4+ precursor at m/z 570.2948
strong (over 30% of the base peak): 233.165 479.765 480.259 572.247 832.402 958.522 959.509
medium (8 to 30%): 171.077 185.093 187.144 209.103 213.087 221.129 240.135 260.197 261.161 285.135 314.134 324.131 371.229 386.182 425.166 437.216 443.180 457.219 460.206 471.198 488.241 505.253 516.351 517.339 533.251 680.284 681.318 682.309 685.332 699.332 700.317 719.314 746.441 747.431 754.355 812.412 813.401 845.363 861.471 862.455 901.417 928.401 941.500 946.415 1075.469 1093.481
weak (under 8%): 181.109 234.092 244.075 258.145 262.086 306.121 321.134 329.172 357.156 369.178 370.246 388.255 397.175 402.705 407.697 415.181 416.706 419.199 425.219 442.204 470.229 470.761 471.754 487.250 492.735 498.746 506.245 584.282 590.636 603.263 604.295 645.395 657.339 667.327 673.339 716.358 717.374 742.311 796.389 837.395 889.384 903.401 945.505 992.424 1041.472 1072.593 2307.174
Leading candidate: LFTFHADIC[Carbamidomethyl]TLPDTEKQIK selected as M+1 (long shot, 30%)
Neutral mass: 2277.150 Da (M+1 peak)
Peak assignments: 233.165 a_2, 260.197 y_2, 261.161 b_2, 314.134 PDT internal, 324.131 HAD internal, 370.246 y_3-18, 371.229 y_3-17, 386.182 TFH internal, 388.255 y_3, 407.697 b_7-18^2, 416.706 b_7^2, 437.216 HADI internal, 443.180 PDTE internal, 457.219 TFHA internal, 470.761 y_8-18^2, 471.198 FHAD internal, 479.765 y_8^2, 487.250 TEKQ internal, 516.351 y_4, 533.251 FTFH internal, 645.395 y_5, 699.332 PDTEKQ internal, 717.374 b_6, 746.441 y_6, 832.402 b_7, 861.471 y_7, 941.500 y_8-17, 958.522 y_8

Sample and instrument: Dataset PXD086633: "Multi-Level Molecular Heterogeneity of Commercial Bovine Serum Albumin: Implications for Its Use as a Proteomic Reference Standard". The material is from Bos taurus. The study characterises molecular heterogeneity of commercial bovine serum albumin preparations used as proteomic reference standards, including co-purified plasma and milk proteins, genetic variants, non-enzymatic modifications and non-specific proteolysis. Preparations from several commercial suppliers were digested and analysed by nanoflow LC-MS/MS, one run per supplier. Conditions of this sample: material: commercial serum albumin preparation; commercial source: Amersham/GE Healthcare; extract: reduced, carbamidomethylated, trypsin digest. Digestion of the proteins employed trypsin. Precursors were fragmented using HCD; instrument: Q Exactive.